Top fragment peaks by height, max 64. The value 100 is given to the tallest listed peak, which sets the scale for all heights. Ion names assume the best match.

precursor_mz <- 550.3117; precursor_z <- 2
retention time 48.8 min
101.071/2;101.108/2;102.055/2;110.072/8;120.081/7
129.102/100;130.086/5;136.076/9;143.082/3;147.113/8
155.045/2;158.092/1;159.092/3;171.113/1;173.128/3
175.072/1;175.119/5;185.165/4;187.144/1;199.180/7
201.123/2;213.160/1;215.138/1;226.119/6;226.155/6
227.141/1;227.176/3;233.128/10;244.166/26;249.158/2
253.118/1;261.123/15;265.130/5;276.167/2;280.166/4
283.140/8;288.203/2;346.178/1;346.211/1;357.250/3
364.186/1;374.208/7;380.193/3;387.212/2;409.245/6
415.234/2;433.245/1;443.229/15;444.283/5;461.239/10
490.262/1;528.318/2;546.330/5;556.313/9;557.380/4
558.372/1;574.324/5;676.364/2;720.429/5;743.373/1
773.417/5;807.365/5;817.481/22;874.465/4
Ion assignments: 147.113 -> y1 +K; 244.166 -> y2 +P; 357.250 -> y3 +L; 444.283 -> y4 +S; 720.429 -> y6 +YI; 817.481 -> y7 +P; 409.245 -> y7²⁺; 155.045 -> b2 +GN[Ammonia-loss]; 283.140 -> b3 +K; 380.193 -> b4 +P; 743.373 -> b7 +YIS; 129.102 -> y1-H2O; 130.086 -> y1-NH3; 226.155 -> y2-H2O; 227.141 -> y2-NH3; 265.130 -> b3-H2O; 346.178 -> int. YIS-H2O; 364.186 -> int. YIS; 374.208 -> int. PYI; 461.239 -> int. PYIS; 574.324 -> int. PYISL; 101.108 -> immonium K; 136.076 -> immonium Y
Peptide call: GN[Ammonia-loss]KPYISLPK
Est. probability: 70%
Other contenders: nothing close
Measured neutral mass: 1098.609 Da

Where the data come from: organism=Drosophila melanogaster. Protein digestion was performed with trypsin. Tandem mass spectra were obtained on Q Exactive by means of HCD fragmentation.